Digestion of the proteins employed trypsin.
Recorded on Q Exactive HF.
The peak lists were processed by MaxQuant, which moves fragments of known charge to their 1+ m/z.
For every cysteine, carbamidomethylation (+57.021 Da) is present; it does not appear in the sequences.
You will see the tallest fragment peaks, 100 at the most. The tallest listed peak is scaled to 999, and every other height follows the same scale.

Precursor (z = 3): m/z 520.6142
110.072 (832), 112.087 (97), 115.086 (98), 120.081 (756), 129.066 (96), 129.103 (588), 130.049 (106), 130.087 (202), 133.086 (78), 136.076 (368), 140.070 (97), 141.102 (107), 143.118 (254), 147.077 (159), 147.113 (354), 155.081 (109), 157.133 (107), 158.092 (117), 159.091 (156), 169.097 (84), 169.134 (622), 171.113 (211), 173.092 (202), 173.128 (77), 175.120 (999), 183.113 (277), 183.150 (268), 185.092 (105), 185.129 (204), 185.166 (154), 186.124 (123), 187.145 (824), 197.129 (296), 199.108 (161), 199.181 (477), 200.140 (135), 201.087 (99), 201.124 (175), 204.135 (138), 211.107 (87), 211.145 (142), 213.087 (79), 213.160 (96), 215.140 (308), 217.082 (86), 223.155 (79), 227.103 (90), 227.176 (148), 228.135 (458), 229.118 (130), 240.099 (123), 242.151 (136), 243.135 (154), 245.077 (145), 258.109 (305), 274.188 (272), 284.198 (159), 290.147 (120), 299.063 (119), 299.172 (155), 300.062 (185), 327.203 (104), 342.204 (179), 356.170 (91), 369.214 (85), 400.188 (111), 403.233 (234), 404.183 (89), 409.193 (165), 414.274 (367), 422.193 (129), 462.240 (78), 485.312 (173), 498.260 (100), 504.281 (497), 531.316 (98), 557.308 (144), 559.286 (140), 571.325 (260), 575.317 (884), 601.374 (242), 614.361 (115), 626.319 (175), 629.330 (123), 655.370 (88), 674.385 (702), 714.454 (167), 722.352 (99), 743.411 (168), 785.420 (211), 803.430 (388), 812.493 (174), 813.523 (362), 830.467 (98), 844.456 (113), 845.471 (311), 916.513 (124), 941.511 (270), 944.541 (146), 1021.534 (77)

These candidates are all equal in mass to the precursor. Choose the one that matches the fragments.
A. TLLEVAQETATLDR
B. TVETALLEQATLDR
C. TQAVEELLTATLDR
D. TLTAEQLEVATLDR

Candidate D. Tally of matched b and y ions: 6 for A, 6 for B, 5 for C and 9 for D.

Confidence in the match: 0.99
Annotation: 175.120 is y1 | 290.147 is y2 | 403.233 is y3 | 504.281 is y4 | 575.317 is y5 | 674.385 is y6 | 803.430 is y7 | 916.513 is y8 | 215.140 is b2 | 158.092 is y1-NH3 | 557.308 is y5-H2O | 785.420 is y7-H2O | 197.129 is b2-H2O | 369.214 is b4-H2O | 498.260 is b5-H2O | 626.319 is b6-H2O | 187.145 is a2 | 342.204 is LEV internal | 112.087 is imm R-NH3